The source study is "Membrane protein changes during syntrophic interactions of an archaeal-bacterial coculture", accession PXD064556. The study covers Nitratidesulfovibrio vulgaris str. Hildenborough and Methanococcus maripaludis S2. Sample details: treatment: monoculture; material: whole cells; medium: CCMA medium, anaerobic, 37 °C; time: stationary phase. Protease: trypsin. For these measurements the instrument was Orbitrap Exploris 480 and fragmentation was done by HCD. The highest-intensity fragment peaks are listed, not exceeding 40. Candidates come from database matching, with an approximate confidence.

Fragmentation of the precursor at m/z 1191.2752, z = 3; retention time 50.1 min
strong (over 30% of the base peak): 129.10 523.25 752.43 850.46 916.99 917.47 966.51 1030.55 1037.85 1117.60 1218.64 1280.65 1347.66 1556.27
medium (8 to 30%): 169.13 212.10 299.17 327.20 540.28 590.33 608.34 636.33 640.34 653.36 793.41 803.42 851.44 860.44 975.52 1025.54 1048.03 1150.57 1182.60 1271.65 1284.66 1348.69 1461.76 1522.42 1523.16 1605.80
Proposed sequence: IIHDTLKLQTYSGDIYSYLETSINTLDAVER - weak
Neutral mass: 3570.804 Da
Fragment matches: 793.41: b14 2+, 803.42: y7, 917.47: y8, 1030.55: y9, 1048.03: b18-NH3 2+, 1117.60: y10, 1218.64: y11, 1271.65: b22 2+, 1347.66: y12, 1605.80: y14-H2O